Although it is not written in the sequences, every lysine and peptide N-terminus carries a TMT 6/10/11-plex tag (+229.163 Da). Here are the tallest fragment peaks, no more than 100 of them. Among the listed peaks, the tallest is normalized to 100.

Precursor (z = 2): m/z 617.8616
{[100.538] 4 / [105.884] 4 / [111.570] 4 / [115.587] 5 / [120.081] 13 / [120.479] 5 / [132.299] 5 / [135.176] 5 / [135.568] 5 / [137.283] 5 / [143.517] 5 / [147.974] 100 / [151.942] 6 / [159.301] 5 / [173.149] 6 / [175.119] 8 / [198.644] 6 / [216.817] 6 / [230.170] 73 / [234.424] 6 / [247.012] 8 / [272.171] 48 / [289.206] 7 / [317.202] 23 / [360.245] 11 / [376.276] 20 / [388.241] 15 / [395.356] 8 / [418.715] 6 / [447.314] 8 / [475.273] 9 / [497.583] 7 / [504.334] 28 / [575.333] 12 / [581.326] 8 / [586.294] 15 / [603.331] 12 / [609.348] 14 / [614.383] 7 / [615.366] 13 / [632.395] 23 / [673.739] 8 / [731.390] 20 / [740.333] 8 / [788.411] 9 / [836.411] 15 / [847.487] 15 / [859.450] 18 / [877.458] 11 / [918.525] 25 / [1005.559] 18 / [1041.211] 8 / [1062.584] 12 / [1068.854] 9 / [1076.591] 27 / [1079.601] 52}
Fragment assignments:
376.28,y1+
447.31,y2+
504.33,y3+
632.40,y4+
847.49,y6+
918.53,y7+
317.20,b1+
388.24,b2+
475.27,b3+
603.33,b4+
731.39,b5+
788.41,b6+
859.45,b7+
614.38,y4-H2O+
615.37,y4-NH3+
289.21,a1+
360.25,a2+
575.33,a4+
609.35,precursor-NH3++
230.17,whole tag
ID: SASQQGAK (firm, 99%)
Precursor mass error: +0.3 ppm; Matched intensity: 44%; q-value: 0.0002; Measured neutral mass: 1233.709 Da

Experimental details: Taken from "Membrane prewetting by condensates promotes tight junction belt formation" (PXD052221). Biological source: Canis lupus familiaris. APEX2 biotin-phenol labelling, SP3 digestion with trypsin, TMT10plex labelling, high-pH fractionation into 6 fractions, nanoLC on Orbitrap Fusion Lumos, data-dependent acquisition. Recorded for this sample: strain: MDCK-II. The protease used was trypsin. Acquisition was done on Orbitrap Fusion Lumos.